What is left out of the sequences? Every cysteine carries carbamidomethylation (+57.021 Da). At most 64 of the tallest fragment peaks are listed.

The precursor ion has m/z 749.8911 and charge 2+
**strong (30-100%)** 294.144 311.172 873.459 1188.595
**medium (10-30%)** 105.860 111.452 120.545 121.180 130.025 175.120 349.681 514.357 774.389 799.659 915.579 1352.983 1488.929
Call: NPVSEVVCATGPLR
Est. probability: 0.90
Alternatives: none
PTMs: only the fixed ones; Formula: C63H107N19O21S; Monoisotopic mass: 1497.7610 Da; Organism: Mus musculus; Order taken from the database: N1-V3, S4-V6, C8-L13
Ion assignments:
175.120 → y1
294.144 → b3-17
311.172 → b3
774.389 → y7
873.459 → y8
1188.595 → y11

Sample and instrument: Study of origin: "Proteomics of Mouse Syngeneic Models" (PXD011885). Origin (species): Mus musculus. Peptides were produced with trypsin as the protease. The measurements used Q Exactive as the mass spectrometer and HCD for fragmentation.